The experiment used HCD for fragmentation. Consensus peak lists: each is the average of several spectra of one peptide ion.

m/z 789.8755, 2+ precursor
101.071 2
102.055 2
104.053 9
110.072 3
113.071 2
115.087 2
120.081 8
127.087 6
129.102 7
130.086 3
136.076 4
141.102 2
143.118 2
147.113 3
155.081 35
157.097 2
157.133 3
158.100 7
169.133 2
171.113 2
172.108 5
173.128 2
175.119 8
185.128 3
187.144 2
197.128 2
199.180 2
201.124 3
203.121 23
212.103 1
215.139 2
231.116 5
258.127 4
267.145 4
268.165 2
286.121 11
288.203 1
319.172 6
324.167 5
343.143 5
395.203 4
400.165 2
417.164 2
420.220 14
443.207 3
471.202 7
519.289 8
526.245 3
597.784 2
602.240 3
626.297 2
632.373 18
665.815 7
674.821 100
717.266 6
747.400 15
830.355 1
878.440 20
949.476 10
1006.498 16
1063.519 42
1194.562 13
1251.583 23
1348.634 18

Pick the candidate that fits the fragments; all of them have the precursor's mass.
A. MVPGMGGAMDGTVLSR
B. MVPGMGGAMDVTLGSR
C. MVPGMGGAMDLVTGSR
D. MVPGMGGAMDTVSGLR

Choice C (MVPGMGGAMDLVTGSR). b and y ions with a match: 14 for A, 15 for B, 17 for C and 15 for D.

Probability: 99%
Peak identities: y1 at 175.119 | y3 at 319.172 | y4 at 420.220 | y5 at 519.289 | y6 at 632.373 | y7 at 747.400 | y8 at 878.440 | y9 at 949.476 | y10 at 1006.498 | y11 at 1063.519 | y12 at 1194.562 | y12++ at 597.784 | y13 at 1251.583 | y13++ at 626.297 | y14 at 1348.634 | y14++ at 674.821 | b2 at 231.116 | y14-H2O++ at 665.815 | a2 at 203.121 | int. PG-CO at 127.087 | int. PG at 155.081 | int. VP-CO at 169.133 | int. VT-CO at 173.128 | int. VP at 197.128 | int. VT at 201.124 | int. PGM at 286.121 | int. PGMG at 343.143 | int. PGMGG at 400.165 | int. PGMGGA at 471.202 | M immonium at 104.053